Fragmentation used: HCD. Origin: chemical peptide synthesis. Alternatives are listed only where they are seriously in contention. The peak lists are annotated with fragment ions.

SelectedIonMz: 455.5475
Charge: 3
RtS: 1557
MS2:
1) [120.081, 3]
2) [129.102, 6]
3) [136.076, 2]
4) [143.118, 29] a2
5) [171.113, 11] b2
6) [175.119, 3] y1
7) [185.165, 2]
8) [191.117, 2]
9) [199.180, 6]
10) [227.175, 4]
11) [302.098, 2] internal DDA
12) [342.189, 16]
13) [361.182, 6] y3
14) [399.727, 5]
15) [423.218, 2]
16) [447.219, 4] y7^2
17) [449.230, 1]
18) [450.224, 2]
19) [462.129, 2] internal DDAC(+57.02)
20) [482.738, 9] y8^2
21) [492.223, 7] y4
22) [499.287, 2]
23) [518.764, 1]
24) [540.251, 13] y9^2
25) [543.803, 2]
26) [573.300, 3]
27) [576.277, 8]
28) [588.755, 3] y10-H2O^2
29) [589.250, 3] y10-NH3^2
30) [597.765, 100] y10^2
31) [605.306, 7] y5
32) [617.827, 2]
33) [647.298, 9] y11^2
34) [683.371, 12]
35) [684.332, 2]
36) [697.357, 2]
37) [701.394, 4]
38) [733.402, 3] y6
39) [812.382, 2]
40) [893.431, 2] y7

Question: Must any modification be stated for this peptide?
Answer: Yes, this peptide carries carbamidomethylation on C6.

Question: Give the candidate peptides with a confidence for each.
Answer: AVDDAC(+57.02)KLMGER
Probability correct: 0.99

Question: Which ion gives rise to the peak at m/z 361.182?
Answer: The peak at m/z 361.182 comes from y3, that is, the last 3 residues (GER), charge 1+.

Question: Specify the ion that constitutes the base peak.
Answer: The identity of the m/z 597.765 peak is y10^2: the last 10 residues (DDACKLMGER), charge 2+.

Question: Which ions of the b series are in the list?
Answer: b2.

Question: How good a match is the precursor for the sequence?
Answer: Error -1.3 ppm vs. calculated m/z 455.5481.